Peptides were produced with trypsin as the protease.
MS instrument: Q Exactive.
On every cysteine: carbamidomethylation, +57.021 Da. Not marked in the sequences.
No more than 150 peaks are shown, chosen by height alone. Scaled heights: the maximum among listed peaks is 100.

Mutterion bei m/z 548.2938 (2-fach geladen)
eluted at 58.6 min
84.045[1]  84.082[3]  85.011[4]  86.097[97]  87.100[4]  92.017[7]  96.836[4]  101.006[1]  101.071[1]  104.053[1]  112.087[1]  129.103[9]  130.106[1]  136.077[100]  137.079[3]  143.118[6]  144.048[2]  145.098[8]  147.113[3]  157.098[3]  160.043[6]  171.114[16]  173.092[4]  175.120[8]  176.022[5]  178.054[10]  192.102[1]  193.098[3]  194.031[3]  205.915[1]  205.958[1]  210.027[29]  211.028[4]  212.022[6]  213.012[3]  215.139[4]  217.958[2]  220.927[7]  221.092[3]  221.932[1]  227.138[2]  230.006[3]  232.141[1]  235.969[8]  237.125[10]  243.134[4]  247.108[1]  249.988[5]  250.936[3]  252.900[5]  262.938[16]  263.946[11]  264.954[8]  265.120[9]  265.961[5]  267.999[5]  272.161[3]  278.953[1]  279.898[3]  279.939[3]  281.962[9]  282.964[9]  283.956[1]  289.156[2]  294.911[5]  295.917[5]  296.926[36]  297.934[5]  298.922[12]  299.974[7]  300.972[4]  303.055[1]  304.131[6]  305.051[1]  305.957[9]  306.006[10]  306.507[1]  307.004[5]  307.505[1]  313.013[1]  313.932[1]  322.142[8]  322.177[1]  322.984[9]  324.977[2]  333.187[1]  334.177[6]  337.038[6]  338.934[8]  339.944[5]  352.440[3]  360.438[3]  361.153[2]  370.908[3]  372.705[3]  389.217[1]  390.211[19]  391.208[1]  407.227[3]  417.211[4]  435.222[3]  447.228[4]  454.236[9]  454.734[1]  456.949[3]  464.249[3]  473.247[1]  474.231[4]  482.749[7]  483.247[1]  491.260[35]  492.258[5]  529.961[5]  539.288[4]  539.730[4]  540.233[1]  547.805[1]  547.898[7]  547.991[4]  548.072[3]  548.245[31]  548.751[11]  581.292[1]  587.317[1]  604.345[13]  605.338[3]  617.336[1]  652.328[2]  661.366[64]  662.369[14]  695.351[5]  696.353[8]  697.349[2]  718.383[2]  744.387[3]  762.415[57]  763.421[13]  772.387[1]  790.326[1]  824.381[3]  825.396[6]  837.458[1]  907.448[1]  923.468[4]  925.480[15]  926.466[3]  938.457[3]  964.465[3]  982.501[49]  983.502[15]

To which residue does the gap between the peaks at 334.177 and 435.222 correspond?
A difference of 101.045 is observed; it matches threonine (T), residue mass 101.048.

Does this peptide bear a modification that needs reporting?
No modification to report.

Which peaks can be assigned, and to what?
175.120 = y1 +R, 232.141 = y2 +G, 333.187 = y3 +T, 390.211 = y4 +G, 491.260 = y5 +T, 604.345 = y6 +L, 661.366 = y7 +G, 762.415 = y8 +T, 925.480 = y9 +Y, 982.501 = y10 +G, 171.114 = b2 +IG, 334.177 = b3 +Y, 435.222 = b4 +T, 605.338 = b6 +GL, 473.247 = y5-H2O, 372.705 = y8-H2O²⁺, 454.236 = y9-H2O²⁺, 482.749 = y10-H2O²⁺, 417.211 = b4-H2O, 587.317 = b6-H2O, 143.118 = a2, 539.288 = p-H2O²⁺, 193.098 = internal GY-CO, 215.139 = internal LT, 221.092 = internal GY, 237.125 = internal YT-CO, 247.108 = internal YT-H2O, 265.120 = internal YT, 272.161 = internal TGL, 304.131 = internal GYT-H2O, 322.142 = internal GYT, 86.097 = imm L/I, 112.087 = imm R-NH3, 136.077 = imm Y, 87.100 = imm L/I 13C, 137.079 = imm Y 13C, 454.734 = y9-H2O²⁺ 13C, 483.247 = y10-H2O²⁺ 13C, 662.369 = y7 13C, 763.421 = y8 13C, 983.502 = y10 13C

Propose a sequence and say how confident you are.
  IGYTGLTGTGR | 0.99

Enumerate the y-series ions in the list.
y1, y2, y3, y4, y5, y6, y7, y8, y9 and y10.